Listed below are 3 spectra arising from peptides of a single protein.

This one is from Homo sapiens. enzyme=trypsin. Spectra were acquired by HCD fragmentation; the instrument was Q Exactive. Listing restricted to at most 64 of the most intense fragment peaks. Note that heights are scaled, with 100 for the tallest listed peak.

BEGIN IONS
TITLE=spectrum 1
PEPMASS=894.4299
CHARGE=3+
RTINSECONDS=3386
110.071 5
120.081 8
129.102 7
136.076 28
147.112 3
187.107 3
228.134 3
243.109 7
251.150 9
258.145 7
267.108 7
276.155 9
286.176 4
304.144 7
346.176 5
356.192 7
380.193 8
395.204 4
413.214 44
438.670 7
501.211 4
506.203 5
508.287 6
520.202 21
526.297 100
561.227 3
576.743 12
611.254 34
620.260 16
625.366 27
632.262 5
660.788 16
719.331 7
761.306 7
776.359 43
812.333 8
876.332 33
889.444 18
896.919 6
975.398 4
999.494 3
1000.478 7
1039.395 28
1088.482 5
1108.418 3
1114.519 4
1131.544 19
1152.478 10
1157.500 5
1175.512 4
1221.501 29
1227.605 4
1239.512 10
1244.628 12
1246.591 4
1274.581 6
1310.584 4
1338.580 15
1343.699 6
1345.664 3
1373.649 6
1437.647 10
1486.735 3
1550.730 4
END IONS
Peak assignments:
110.071 → immonium H
129.102 → y1-H2O
136.076 → immonium Y
147.112 → y1
187.107 → internal SV
228.134 → internal LN
243.109 → internal NQ
251.150 → internal LH
258.145 → y2-H2O
267.108 → internal HE
276.155 → y2
286.176 → internal SVV
304.144 → b2
356.192 → internal LNQ
380.193 → internal LHE
395.204 → y3-H2O
413.214 → y3
438.670 → b7 2+
501.211 → internal C[+47.9847]VLH
508.287 → y4-H2O
520.202 → b8 2+
526.297 → y4
561.227 → b4
576.743 → b9 2+
611.254 → b10-H2O 2+
620.260 → b10 2+
625.366 → y5
632.262 → b5
660.788 → b11-H2O 2+
719.331 → b12 2+
761.306 → b6
776.359 → y6
812.333 → b7-CH4SO
876.332 → b7
889.444 → y7
896.919 → b15 2+
975.398 → b8-CH4SO
999.494 → y8-H2O
1000.478 → y8-NH3
1039.395 → b8
1088.482 → b9-CH4SO
1114.519 → y9-NH3
1131.544 → y9
1152.478 → b9
1175.512 → b10-CH4SO
1221.501 → b10-H2O
1227.605 → y10-NH3
1239.512 → b10
1244.628 → y10
1274.581 → b11-CH4SO
1310.584 → a11
1338.580 → b11
1343.699 → y11
1373.649 → b12-CH4SO
1437.647 → b12
1486.735 → b13-CH4SO
1550.730 → b13
Peptide call: RM[+15.9949]PC[+57.0215]AEDYLSVVLNQLC[+47.9847]VLHEK
Conf.: high

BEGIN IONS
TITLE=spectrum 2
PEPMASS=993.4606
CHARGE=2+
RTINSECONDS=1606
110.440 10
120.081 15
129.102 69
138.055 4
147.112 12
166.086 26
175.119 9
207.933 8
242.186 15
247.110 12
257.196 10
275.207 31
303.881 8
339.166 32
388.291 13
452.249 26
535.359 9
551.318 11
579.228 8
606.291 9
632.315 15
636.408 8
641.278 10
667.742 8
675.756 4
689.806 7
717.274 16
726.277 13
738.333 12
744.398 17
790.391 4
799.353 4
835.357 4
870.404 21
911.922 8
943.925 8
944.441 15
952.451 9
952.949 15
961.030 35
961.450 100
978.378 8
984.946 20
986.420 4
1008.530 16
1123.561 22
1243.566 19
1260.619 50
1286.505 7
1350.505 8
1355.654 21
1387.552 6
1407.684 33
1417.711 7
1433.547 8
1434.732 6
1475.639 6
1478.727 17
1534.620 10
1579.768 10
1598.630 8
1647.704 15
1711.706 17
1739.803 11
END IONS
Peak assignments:
120.081 → immonium F
129.102 → y1-H2O
147.112 → y1
242.186 → internal LK
247.110 → b2
257.196 → y2-H2O
275.207 → y2
388.291 → y3
535.359 → y4
579.228 → b5
636.408 → y5
675.756 → b11 2+
717.274 → b12-H2O 2+
726.277 → b12 2+
790.391 → y13 2+
799.353 → b7-CH4SO
870.404 → y14 2+
911.922 → y15-CH4SO 2+
943.925 → y15 2+
978.378 → b8
984.946 → p-NH3 2+
1008.530 → y8
1123.561 → y9
1260.619 → y10
1286.505 → b11-CH4SO
1350.505 → b11
1387.552 → b12-CH4SO
1407.684 → y11
1433.547 → b12-H2O
1478.727 → y12
1534.620 → b13-CH4SO
1579.768 → y13
1598.630 → b13
1647.704 → b14-CH4SO
1711.706 → b14
1739.803 → y14
Peptide call: VM[+15.9949]C[+57.0215]TAFHDNEETFLKK
Conf.: very high

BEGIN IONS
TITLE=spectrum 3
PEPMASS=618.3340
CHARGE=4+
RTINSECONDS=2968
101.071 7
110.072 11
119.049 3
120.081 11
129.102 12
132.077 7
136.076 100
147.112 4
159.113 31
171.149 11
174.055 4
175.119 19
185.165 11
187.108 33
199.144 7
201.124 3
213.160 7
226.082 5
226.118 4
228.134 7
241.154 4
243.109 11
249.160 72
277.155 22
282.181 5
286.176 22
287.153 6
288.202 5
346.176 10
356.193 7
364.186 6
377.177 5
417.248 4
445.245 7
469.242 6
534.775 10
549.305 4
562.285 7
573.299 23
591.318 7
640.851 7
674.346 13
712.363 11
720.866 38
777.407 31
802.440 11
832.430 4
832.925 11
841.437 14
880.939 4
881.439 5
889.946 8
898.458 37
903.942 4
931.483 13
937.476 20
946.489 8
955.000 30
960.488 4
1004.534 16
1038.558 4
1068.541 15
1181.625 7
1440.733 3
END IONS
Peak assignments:
101.071 → immonium Q
110.072 → immonium H
136.076 → immonium Y
159.113 → internal SV-CO
171.149 → internal VV-CO
175.119 → y1
185.165 → internal VL-CO
187.108 → internal SV
199.144 → internal VV
201.124 → internal LS
213.160 → internal VL
228.134 → internal LN
243.109 → internal NQ
249.160 → a2
277.155 → b2
286.176 → internal SVV
287.153 → y5 2+
346.176 → b3-H2O
356.193 → internal LNQ
364.186 → b3
377.177 → y3
445.245 → b4-H2O
534.775 → y9 2+
573.299 → y5
591.318 → y10 2+
640.851 → y11 2+
674.346 → y6
720.866 → y12 2+
777.407 → y13 2+
802.440 → y7
832.430 → y14-H2O 2+
832.925 → y14-NH3 2+
841.437 → y14 2+
889.946 → y15-NH3 2+
898.458 → y15 2+
931.483 → y8
946.489 → y16-NH3 2+
955.000 → y16 2+
1004.534 → y17 2+
1038.558 → b18-H2O 2+
1068.541 → y9
1181.625 → y10
1440.733 → y12
Peptide call: YLSVVLNQLC[+57.0215]VLHEKTPVSDR
Conf.: very high

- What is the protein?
  Albumin (ALB, P02768).

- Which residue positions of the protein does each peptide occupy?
  VMCTAFHDNEETFLKK (146-161), RMPCAEDYLSVVLNQLCVLHEK (469-490), YLSVVLNQLCVLHEKTPVSDR (476-496).

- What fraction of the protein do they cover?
  44 of 609 residues; coverage 7%.